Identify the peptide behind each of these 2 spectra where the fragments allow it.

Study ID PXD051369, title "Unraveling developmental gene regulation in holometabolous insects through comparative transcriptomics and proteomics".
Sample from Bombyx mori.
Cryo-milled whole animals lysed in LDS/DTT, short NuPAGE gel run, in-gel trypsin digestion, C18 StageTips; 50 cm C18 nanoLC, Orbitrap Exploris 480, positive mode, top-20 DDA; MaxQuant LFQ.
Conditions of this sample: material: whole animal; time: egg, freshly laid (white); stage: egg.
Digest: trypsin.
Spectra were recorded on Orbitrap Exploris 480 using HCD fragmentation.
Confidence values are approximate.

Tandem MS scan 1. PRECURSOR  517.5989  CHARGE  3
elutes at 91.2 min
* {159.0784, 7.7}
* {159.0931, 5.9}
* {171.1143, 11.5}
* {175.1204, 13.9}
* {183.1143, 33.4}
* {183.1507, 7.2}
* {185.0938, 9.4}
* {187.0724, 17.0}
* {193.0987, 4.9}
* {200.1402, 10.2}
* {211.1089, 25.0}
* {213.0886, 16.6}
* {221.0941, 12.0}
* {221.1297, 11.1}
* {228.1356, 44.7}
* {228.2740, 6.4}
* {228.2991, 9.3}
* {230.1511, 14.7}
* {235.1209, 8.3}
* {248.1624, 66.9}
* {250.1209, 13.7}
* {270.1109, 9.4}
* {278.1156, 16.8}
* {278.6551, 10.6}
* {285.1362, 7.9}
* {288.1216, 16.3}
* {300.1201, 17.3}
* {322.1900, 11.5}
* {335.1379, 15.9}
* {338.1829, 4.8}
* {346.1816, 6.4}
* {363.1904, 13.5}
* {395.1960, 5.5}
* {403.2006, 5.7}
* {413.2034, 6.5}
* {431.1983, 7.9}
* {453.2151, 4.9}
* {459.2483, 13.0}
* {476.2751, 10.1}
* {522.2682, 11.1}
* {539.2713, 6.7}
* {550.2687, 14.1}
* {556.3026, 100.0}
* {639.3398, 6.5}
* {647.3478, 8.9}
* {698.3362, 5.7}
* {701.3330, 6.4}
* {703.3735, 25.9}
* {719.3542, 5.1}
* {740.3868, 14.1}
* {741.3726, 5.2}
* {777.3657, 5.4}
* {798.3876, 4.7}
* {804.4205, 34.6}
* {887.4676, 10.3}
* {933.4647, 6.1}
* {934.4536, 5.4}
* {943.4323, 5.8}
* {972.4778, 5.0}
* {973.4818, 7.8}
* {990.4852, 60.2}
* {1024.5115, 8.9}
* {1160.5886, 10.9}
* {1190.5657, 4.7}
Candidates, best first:
#1 LNYGLGETFPHFR, probability 0.75
Precursor neutral mass: 1549.775 Da
Fragment matches:
y4 556.3026
y8 990.4852
b2 228.1356
y6 804.4205
y5 703.3735
b2-NH3 211.1089
internal GE 187.0724
internal NY 278.1156
internal GET 288.1216
internal NYG 335.1379
y1 175.1204
internal NY-CO 250.1209
y3 459.2483
internal YG 221.0941
y2 322.1900
internal GL 171.1143
y10 1160.5886
y4++ 278.6551
a2 200.1402
internal GET-H2O 270.1109
internal PH 235.1209
b4-NH3 431.1983
internal HF 285.1362
internal GE-CO 159.0784
y4-NH3 539.2713
y7 933.4647
y12++ 719.3542
y8-H2O 972.4778
internal YG-CO 193.0987

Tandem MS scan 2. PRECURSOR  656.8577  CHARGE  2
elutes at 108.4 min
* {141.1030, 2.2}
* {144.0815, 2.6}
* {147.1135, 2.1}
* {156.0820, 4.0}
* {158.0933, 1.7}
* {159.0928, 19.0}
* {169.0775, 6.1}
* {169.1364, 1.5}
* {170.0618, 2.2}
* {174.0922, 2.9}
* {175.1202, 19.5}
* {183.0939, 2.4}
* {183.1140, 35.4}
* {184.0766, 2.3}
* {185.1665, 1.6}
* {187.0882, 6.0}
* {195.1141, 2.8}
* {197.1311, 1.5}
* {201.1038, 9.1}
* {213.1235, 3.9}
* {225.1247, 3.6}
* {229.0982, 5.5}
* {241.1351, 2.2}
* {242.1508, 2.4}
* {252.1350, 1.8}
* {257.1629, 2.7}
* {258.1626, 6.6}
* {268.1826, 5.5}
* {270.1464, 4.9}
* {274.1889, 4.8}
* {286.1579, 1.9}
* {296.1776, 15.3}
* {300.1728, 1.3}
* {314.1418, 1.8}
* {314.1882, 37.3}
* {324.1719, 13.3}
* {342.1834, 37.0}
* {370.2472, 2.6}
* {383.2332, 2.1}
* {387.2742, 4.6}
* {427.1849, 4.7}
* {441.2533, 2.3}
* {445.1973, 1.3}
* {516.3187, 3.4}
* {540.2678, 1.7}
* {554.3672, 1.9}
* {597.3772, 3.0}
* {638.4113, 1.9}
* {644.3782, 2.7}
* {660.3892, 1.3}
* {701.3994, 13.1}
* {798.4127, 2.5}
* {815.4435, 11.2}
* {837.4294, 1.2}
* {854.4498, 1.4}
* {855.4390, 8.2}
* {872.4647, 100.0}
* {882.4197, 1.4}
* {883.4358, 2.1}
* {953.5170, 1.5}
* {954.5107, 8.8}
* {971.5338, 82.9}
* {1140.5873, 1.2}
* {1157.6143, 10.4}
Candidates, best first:
#1 (ac)-LWVGNGQEIVR, probability 0.80
Precursor neutral mass: 1311.701 Da
Fragment matches:
y8 872.4647
y9 971.5338
a2 314.1882
b2 342.1834
y1 175.1202
W immonium 159.0928
b2-H2O 324.1719
y6 701.3994
y7 815.4435
y10 1157.6143
y9-NH3 954.5107
y8-NH3 855.4390
internal WV-CO 258.1626
y2 274.1889
y3 387.2742
y4 516.3187
y5 644.3782
y2-NH3 257.1629
y3-NH3 370.2472
y7-NH3 798.4127
b3 441.2533
internal WV 286.1579
y1-NH3 158.0933
y9-H2O 953.5170
y8-H2O 854.4498
y10-NH3 1140.5873